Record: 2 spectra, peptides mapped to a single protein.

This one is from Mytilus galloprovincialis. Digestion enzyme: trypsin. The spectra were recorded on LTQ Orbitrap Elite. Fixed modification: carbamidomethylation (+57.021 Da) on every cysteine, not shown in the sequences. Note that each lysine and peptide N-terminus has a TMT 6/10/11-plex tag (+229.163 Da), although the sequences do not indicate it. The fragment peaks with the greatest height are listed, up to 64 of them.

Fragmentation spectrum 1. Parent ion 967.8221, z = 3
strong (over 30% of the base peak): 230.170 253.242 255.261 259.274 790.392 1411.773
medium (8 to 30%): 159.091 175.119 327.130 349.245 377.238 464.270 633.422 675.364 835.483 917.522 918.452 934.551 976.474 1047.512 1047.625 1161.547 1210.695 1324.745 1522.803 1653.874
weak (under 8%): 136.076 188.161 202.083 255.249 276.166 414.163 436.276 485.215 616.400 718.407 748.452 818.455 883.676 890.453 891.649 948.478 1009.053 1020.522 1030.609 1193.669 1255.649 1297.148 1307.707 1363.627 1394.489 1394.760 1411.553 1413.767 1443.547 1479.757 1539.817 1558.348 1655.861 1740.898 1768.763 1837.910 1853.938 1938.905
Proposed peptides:
1. FSPNDWANSNQSNYLVSDKTR (near certain, 99%)
Fragment matches:
- 175.119: y1
- 276.166: y2
- 633.422: y3
- 748.452: y4
- 835.483: y5
- 934.551: y6
- 1047.625: y7
- 1210.695: y8
- 1324.745: y9
- 1411.773: y10
- 1539.817: y11
- 1653.874: y12
- 1740.898: y13
- 377.238: b1
- 464.270: b2
- 675.364: b4
- 790.392: b5
- 976.474: b6
- 1047.512: b7
- 1161.547: b8
- 616.400: y3-NH3
- 818.455: y5-NH3
- 917.522: y6-NH3
- 1030.609: y7-NH3
- 1193.669: y8-NH3
- 1307.707: y9-NH3
- 1394.760: y10-NH3
- 1522.803: y11-NH3
- 1837.910: y14-NH3
- 349.245: a1
- 436.276: a2
- 948.478: a6
- 202.083: internal-NS
- 327.130: internal-PND
- 414.163: internal-SPND
- 136.076: immonium Y
- 159.091: immonium W
- 230.170: tag ion

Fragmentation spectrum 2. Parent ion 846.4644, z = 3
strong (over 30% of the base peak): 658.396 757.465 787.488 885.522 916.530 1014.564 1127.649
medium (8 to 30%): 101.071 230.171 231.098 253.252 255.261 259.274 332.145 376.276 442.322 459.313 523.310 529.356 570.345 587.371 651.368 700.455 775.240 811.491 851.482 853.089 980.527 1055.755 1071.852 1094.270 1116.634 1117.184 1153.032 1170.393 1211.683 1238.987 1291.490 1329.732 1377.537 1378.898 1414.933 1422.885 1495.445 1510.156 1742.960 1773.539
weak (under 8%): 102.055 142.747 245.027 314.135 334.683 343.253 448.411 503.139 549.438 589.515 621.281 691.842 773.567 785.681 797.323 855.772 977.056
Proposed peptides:
1. LVSEVQEITETVESLQM(ox)K (near certain, 99%)
Fragment matches:
- 376.276: y1
- 523.310: y2
- 651.368: y3
- 851.482: y5
- 980.527: y6
- 343.253: b1
- 442.322: b2
- 529.356: b3
- 658.396: b4
- 757.465: b5
- 885.522: b6
- 1014.564: b7
- 1127.649: b8
- 459.313: y2-CH4SO
- 587.371: y3-CH4SO
- 700.455: y4-CH4SO
- 787.488: y5-CH4SO
- 916.530: y6-CH4SO
- 231.098: internal-TE
- 314.135: internal-TET-H2O
- 332.145: internal-TET
- 101.071: immonium Q
- 102.055: immonium E
- 230.171: tag ion

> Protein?
Tektin (MGAL_10B026084, A0A8B6GHQ1).

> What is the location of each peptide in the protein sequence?
FSPNDWANSNQSNYLVSDKTR (146-166), LVSEVQEITETVESLQMK (472-489).

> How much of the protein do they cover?
39 of 541 residues; coverage 7%.